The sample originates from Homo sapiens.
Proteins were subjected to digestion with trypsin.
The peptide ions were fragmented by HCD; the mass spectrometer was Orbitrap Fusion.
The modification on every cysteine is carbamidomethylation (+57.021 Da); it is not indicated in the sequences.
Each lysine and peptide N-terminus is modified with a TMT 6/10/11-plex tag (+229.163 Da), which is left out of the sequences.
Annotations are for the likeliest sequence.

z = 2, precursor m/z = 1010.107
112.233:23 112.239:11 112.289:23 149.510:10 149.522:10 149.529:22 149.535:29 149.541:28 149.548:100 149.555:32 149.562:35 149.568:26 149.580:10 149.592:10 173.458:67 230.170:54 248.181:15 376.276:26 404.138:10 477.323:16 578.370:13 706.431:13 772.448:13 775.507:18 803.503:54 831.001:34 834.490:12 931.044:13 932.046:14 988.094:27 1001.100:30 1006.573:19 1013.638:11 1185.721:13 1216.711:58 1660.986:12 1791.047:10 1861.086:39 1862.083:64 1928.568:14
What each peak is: whole tag 230.170 | y1 376.276 | y2 477.323 | y3 578.370 | y4 706.431 | a3 775.507 | b3 803.503 | y11^2 831.001 | y5 834.490 | prec-H2O^2 1001.100 | y7 1006.573 | b5 1013.638 | b7 1185.721 | y9 1216.711 | y11 1660.986
Candidate: ESKPLTAQQTTK
Match confidence: 99%
Other candidates: nothing close
Mods: only the fixed ones
Matched intensity: 37%
Bond coverage: 8 of 11
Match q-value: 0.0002
From protein: Fibronectin (FN1, P02751)
Residues: 985-996
Taxon: Homo sapiens
Order not shown by the fragments: S2-K3, P4-L5, T6-A7